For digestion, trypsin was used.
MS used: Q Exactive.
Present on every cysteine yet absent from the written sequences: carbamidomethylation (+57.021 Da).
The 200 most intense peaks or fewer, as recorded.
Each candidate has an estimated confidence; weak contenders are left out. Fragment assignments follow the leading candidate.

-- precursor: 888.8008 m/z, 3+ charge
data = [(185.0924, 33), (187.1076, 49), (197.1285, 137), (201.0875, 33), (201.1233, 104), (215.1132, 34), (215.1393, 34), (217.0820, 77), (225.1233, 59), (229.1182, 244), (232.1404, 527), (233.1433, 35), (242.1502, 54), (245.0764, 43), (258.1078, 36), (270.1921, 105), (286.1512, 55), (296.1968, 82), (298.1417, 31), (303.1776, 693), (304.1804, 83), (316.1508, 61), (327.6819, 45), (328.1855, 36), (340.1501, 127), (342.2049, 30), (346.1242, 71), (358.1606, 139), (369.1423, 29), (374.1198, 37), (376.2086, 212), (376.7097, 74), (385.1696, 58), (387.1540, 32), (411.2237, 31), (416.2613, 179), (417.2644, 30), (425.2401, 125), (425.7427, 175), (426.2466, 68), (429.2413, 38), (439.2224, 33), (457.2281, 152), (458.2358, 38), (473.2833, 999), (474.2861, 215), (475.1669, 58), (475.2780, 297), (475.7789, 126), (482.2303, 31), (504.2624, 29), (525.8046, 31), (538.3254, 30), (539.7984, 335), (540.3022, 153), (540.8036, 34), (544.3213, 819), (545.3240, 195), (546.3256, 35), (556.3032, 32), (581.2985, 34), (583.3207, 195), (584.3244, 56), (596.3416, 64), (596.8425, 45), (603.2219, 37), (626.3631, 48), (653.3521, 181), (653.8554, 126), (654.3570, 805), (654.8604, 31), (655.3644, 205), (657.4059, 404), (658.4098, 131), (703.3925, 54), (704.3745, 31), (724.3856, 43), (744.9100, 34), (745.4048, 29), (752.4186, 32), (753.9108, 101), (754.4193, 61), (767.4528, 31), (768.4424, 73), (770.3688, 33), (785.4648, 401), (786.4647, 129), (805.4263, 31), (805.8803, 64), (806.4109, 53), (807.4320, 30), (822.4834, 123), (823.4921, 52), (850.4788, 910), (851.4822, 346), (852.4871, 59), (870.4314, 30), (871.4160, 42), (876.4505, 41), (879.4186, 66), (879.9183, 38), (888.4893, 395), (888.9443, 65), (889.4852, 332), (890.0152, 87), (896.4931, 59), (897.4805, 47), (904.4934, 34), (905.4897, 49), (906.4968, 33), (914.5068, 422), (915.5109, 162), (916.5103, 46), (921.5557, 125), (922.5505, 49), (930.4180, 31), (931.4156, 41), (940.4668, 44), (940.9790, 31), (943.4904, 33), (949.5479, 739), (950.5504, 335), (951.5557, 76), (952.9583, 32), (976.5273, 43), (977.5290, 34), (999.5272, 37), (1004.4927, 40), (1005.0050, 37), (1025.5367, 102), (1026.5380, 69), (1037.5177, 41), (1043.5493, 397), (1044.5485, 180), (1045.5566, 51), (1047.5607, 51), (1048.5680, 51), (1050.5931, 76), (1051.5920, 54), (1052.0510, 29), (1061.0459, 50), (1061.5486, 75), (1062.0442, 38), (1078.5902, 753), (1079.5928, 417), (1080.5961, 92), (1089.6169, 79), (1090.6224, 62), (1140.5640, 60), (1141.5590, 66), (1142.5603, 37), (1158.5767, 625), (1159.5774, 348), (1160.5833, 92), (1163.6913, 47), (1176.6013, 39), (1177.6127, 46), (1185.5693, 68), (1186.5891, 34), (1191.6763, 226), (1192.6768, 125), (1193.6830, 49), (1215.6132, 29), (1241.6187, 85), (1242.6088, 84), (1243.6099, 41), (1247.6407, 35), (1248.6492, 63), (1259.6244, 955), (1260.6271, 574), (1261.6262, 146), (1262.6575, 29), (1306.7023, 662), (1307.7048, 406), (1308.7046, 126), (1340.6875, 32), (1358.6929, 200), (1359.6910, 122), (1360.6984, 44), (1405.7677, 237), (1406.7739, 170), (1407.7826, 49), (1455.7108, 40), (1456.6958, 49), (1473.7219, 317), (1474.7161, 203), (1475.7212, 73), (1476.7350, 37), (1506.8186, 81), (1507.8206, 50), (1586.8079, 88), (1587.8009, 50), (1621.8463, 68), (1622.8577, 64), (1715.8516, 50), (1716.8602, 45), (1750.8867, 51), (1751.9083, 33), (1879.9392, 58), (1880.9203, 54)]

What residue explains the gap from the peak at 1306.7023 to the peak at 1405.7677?
Difference 99.0654, in line with valine (V) (residue mass 99.0684).

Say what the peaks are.
185.09: int PS
197.13: int PV
201.09: int EA
201.12: int VT
215.11: y2-NH3
217.08: int SE
229.12: int VE
232.14: y2
233.14: y2 13C
242.15: int QL
245.08: int DE
258.11: int EQ
270.19: b2
286.15: y3-NH3
296.20: int PVV
298.14: int EAP
303.18: y3
304.18: y3 13C
316.15: int DVT
327.68: b6^2
328.19: int VVE
340.15: int ELD-H2O
342.20: int VEL
346.12: int TDE
358.16: int ELD
369.14: int EEQ-H2O
374.12: int DEE
376.21: b7^2
376.71: b7^2 13C
385.17: int PSEA
387.15: int EEQ
416.26: y4
417.26: y4 13C
425.24: int PVVE
425.74: b8^2
426.25: b8^2 13C
457.23: int VELD
458.24: int VELD 13C
473.28: y5
474.29: y5 13C
475.17: int TDEE
475.28: b9^2
475.78: b9^2 13C
538.33: int PVVEL
539.80: b10^2
540.30: b10^2 13C
540.80: b10^2 13C2
544.32: y6
545.32: y6 13C
546.33: y6 13C2
583.32: b5
584.32: b5 13C
596.34: b11^2
596.84: b11^2 13C
626.36: a6
653.35: int PVVELD
654.36: b6
655.36: b6 13C
657.41: y7
658.41: y7 13C
703.39: b13^2
744.91: b14-H2O^2
745.40: b14-H2O^2 13C
753.91: b14^2
754.42: b14^2 13C
768.44: y8-NH3
785.46: y8
786.46: y8 13C
822.48: a8
823.49: a8 13C
850.48: b8
851.48: b8 13C
852.49: b8 13C2
896.49: y9-H2O
897.48: y9-NH3
914.51: y9
915.51: y9 13C
916.51: y9 13C2
921.56: a9
940.47: b17^2
949.55: b9
950.55: b9 13C
951.56: b9 13C2
1004.49: b18^2
1025.54: y10-H2O
1026.54: y10-H2O 13C
1043.55: y10
1044.55: y10 13C
1045.56: y10 13C2
1050.59: a10
1051.59: a10 13C
1061.05: b19^2
1061.55: b19^2 13C
1062.04: b19^2 13C2
1078.59: b10
1079.59: b10 13C
1080.60: b10 13C2
1140.56: y11-H2O
1141.56: y11-NH3
1142.56: y11-NH3 13C
1158.58: y11
1159.58: y11 13C
1160.58: y11 13C2
1191.68: b11
1192.68: b11 13C
1193.68: b11 13C2
1241.62: y12-H2O
1259.62: y12
1260.63: y12 13C
1261.63: y12 13C2
1306.70: b12
1307.70: b12 13C
1308.70: b12 13C2
1340.69: y13-H2O
1358.69: y13
1359.69: y13 13C
1360.70: y13 13C2
1405.77: b13
1406.77: b13 13C
1407.78: b13 13C2
1455.71: y14-H2O
1456.70: y14-NH3
1473.72: y14
1474.72: y14 13C
1475.72: y14 13C2
1476.74: y14 13C3
1506.82: b14
1507.82: b14 13C
1586.81: y15
1587.80: y15 13C
1621.85: b15
1622.86: b15 13C
1715.85: y16
1716.86: y16 13C
1750.89: b16
1879.94: b17

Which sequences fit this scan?
* RLPSEAPVVELDVTDEEQLAGLAGR (99%)